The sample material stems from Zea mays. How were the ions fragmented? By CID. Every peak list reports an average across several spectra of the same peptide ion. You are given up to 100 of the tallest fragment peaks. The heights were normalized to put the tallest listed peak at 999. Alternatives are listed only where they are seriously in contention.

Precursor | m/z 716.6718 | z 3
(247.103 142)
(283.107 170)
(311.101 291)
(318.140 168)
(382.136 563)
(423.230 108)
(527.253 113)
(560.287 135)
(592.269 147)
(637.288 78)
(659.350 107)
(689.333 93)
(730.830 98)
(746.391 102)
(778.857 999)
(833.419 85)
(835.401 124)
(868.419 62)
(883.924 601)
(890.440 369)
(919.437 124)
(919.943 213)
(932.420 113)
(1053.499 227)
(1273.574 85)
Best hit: M(ox)YAPLPWGYYGSSVHFTR
Confidence: firm
Formula: C102H138N24O26S
Matched intensity: 98%
Residues the ladder does not order: M1-Y2, F16-R18
What each peak is:
247.103  b2-CH4SO
283.107  a2
311.101  b2
318.140  b3-CH4SO
382.136  b3
423.230  y3
527.253  y9++
560.287  y4
592.269  b5
637.288  y11++
659.350  y5
689.333  b6
746.391  y6
778.857  y13++
833.419  y7
835.401  y14++
868.419  b8-CH4SO
883.924  y15++
890.440  y8
919.437  y16++
919.943  y16++ isotope
932.420  b8
1053.499  y9
1273.574  y11